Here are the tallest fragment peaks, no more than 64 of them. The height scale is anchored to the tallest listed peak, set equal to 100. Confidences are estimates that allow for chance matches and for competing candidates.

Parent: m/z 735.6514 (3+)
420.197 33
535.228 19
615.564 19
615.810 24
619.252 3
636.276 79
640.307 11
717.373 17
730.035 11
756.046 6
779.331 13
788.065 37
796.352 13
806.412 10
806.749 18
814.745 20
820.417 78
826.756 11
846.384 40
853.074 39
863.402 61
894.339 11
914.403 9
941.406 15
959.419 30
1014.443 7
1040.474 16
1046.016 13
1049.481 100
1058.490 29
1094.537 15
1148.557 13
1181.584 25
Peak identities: [(420.197, "y3"), (535.228, "y4"), (636.276, "y5"), (863.402, "y7"), (1049.481, "y8"), (1148.557, "y9"), (894.339, "b8"), (619.252, "y5-NH3"), (846.384, "y7-NH3"), (796.352, "b8-H3PO4"), (959.419, "b9-H3PO4"), (1058.490, "b10-H3PO4")]
Call: QIANS(ph)QDGYVWQVTDMNR
Assignment confidence: 0.90
Calculated mass: 2203.9358 Da; Mass error: -1.5 ppm; Matched intensity: 51%; Backbone bonds with an ion: 7 of 17; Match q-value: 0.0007; Species: Homo sapiens; Residues the ladder does not order: Q1-G8, Q12-V13, M16-R18

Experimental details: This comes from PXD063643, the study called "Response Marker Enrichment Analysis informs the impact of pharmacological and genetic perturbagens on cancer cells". Taxon: Homo sapiens. Experimental condition: strain: HL-60; material: acute myeloid leukaemia cell line cells; health: acute myeloid leukaemia; treatment: cytarabine; dose: 2 µM; time: 2 h; extract: phosphopeptide enrichment (TiO2). Proteins were digested with trypsin. Acquisition was done on Q Exactive.